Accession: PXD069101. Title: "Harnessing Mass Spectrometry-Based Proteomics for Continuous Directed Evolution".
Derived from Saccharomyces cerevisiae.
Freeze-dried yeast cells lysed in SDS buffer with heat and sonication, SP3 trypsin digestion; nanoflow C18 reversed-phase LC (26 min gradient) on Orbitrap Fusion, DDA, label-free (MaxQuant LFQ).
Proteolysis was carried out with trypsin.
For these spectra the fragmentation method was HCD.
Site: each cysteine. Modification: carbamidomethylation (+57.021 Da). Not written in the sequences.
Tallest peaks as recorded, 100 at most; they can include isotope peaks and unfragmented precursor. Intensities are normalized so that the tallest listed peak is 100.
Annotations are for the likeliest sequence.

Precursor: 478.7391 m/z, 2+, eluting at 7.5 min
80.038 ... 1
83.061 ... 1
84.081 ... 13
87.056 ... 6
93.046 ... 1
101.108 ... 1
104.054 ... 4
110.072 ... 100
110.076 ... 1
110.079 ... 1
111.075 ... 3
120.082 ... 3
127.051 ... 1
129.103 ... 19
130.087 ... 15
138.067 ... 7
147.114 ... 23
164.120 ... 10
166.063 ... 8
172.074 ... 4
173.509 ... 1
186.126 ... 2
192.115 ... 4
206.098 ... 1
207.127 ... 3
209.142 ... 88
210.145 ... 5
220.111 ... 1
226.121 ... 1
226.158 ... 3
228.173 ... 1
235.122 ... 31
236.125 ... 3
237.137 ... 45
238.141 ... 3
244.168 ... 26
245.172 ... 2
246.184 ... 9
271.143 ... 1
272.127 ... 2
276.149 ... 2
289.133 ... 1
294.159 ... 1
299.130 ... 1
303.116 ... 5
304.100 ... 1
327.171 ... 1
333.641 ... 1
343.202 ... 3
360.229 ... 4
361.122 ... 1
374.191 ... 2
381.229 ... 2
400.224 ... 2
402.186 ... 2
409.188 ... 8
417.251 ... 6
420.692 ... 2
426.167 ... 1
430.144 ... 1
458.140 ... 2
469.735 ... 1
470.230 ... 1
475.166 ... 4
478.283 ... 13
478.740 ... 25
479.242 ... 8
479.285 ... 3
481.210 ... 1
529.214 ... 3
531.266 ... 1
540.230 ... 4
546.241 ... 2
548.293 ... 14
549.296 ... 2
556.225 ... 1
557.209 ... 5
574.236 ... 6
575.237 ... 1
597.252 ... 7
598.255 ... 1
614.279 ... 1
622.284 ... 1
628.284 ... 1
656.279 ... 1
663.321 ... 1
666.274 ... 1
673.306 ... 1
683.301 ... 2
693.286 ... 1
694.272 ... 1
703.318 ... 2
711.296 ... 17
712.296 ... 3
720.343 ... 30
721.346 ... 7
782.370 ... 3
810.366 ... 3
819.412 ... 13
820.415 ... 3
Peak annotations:
| m/z | ion |
|---|---|
| 147.114 | y1 |
| 246.184 | y2 |
| 360.229 | y3 |
| 417.251 | y4 |
| 548.293 | y5 |
| 663.321 | y6 |
| 720.343 | y7 |
| 819.412 | y8 |
| 237.137 | b2 |
| 294.159 | b3 |
| 409.188 | b4 |
| 540.230 | b5 |
| 597.252 | b6 |
| 299.130 | b6 2+ |
| 711.296 | b7 |
| 810.366 | b8 |
| 129.103 | y1-H2O |
| 130.087 | y1-NH3 |
| 228.173 | y2-H2O |
| 343.202 | y3-NH3 |
| 400.224 | y4-NH3 |
| 531.266 | y5-NH3 |
| 703.318 | y7-NH3 |
| 276.149 | b3-H2O |
| 693.286 | b7-H2O |
| 694.272 | b7-NH3 |
| 209.142 | a2 |
| 683.301 | a7 |
| 782.370 | a8 |
| 469.735 | precursor-H2O 2+ |
| 470.230 | precursor-NH3 2+ |
| 478.740 | precursor 2+ |
| 172.074 | internal-GN |
| 271.143 | internal-GNV |
| 272.127 | internal-VGD |
| 303.116 | internal-MGN |
| 304.100 | internal-GDM |
| 361.122 | internal-GDMG |
| 402.186 | internal-MGNV |
| 84.081 | K-NH3 immonium |
| 87.056 | N immonium |
| 101.108 | K immonium |
| 104.054 | M immonium |
| 110.072 | H immonium |
| 111.075 | H immonium M+1 |
| 210.145 | a2 M+1 |
| 238.141 | b2 M+1 |
| 479.242 | precursor 2+ M+1 |
| 549.296 | y5 M+1 |
| 598.255 | b6 M+1 |
| 712.296 | b7 M+1 |
| 721.346 | y7 M+1 |
| 820.415 | y8 M+1 |
Best match: HVGDMGNVK
Assignment confidence: confident
Calculated monoisotopic mass: 955.4546 Da
Mass error: +9.5 ppm
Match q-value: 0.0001
Observed mass: 955.464 Da
Residues whose order the peaks leave open: none